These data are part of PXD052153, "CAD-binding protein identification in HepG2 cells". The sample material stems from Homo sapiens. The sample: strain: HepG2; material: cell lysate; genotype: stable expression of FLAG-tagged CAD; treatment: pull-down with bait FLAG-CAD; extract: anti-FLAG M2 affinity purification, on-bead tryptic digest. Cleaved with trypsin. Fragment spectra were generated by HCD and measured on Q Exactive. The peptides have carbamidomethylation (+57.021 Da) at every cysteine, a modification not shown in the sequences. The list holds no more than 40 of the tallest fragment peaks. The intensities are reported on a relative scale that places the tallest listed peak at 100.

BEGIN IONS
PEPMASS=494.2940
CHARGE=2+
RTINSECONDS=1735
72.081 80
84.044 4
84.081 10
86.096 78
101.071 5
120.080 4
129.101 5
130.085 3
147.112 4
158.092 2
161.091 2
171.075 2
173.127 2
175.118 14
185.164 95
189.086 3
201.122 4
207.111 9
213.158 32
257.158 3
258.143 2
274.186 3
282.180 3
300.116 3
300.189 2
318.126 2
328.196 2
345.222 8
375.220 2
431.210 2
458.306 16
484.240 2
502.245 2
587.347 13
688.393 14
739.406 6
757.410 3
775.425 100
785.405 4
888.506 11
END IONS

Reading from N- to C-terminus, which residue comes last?
Arginine (R)

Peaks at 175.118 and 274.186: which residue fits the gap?
Gap of 99.068 observed, consistent with residue mass 99.068 for valine (V).

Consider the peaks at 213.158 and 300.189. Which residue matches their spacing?
The difference is 87.031, which corresponds to serine (S), residue mass 87.032.

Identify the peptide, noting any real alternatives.
VLSTELAVR (confident, 99%)

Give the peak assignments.
72.081 [immonium V], 84.044 [immonium E-H2O], 86.096 [immonium L/I], 158.092 [y1-NH3+], 161.091 [internal ST-CO], 171.075 [internal ST-H2O], 173.127 [internal LS-CO], 175.118 [y1+], 185.164 [a2+], 189.086 [internal ST], 201.122 [internal LS], 213.158 [b2+], 257.158 [y2-NH3+], 274.186 [y2+], 282.180 [b3-H2O+], 300.116 [internal STE-H2O], 300.189 [b3+], 318.126 [internal STE], 328.196 [y3-NH3+], 345.222 [y3+], 431.210 [internal LSTE], 458.306 [y4+], 587.347 [y5+], 688.393 [y6+], 757.410 [y7-H2O+], 775.425 [y7+], 888.506 [y8+]